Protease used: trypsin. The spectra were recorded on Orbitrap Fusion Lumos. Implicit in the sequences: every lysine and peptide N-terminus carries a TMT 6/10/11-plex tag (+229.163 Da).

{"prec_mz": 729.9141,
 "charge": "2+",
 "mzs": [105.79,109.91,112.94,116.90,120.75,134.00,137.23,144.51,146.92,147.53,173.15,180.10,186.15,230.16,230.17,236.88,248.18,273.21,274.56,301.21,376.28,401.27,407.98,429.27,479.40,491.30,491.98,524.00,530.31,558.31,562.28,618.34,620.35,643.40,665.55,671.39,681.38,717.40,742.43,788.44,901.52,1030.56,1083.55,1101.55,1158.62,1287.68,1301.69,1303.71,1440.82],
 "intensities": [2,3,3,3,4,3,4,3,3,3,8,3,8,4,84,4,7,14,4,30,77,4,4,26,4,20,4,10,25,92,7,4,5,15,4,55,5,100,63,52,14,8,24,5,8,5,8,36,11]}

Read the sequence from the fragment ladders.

A neutral mass of 1457.814 Da follows from the precursor at m/z 729.9141 with charge 2+.

y series | from C-terminus | start H2O + H+ (19.018):
y1 376.28: +357.26 = K(+229.16)
y2 491.30: +115.02 = D
y3 620.35: +129.05 = E
y4 717.40: +97.05 = P
y5 788.44: +71.04 = A
y6 901.52: +113.08 = L/I
y7 1030.56: +129.04 = E
y8 1158.62: +128.06 = Q
MH+ exceeds the last y ion by 300.20, corresponding to A with the terminal +229.16

From a start of one proton (1.007), the b ions read from the N-terminal end:
b1 301.21: +300.20 = A with the terminal +229.16
b2 429.27: +128.06 = Q
b3 558.31: +129.04 = E
b4 671.39: +113.08 = L/I
b5 742.43: +71.04 = A
b ion 1083.55: +341.12 = an open gap
The last b ion falls 357.26 short of MH+ minus water, which corresponds to K(+229.16)

The match is the peptide AQEIAPEDK. Its calculated mass is 1457.813 Da. Caveat: nothing in these steps tells L from I.

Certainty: 0.99
Peak assignments: 230.17 whole tag, 273.21 a(1), 301.21 b(1), 376.28 y(1), 401.27 a(2), 429.27 b(2), 491.30 y(2), 530.31 a(3), 558.31 b(3), 620.35 y(3), 643.40 a(4), 671.39 b(4), 717.40 y(4), 742.43 b(5), 788.44 y(5), 901.52 y(6), 1030.56 y(7), 1083.55 b(8), 1158.62 y(8)